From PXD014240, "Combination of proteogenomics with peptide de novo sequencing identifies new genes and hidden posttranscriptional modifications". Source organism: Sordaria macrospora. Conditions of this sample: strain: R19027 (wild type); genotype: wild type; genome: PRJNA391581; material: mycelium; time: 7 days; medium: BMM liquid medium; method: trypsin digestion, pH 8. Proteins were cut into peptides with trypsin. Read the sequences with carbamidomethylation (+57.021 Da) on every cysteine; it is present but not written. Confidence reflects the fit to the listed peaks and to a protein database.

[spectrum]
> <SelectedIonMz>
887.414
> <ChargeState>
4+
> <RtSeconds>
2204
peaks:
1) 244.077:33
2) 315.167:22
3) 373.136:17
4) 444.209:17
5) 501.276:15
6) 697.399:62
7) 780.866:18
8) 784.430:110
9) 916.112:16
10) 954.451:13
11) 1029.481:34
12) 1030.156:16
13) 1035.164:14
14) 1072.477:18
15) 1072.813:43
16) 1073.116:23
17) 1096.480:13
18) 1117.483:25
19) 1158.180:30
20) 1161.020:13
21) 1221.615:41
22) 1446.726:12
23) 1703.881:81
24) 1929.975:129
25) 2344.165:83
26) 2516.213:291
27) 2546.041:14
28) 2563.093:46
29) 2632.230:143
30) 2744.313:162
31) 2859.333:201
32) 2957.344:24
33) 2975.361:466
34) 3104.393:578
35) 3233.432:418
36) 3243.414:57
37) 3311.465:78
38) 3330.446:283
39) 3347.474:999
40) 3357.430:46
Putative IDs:
1. SLNEEDDIDGDREEPETRPQPPQDSPVTQPR, probability 0.90
Modified residues: none
Chemical formula: C145H228N44O60
Share of listed intensity explained: 27%
Backbone bonds with an ion: 13 of 30
Source protein: RNA polymerase II degradation factor 1 (SMACR_00817, A0A8S9A1L1)
Location: 452-482
Residues the ladder does not order: S1-N3, E5-D6, I8-D9, G10-D11, R12-E14, P15-E16, T17-R18, P19-Q20, P21-D24, P26-V27, T28-R31
What each peak is: 501.28 [y4], 697.40 [y6], 784.43 [y7], 1221.62 [y11], 1446.73 [y13], 1703.88 [y15], 1929.98 [y17], 2344.17 [y20], 2516.21 [y22], 2744.31 [y24], 2859.33 [y25], 315.17 [b3], 444.21 [b4], 2957.34 [y26-NH3], 373.14 [internal-NEE]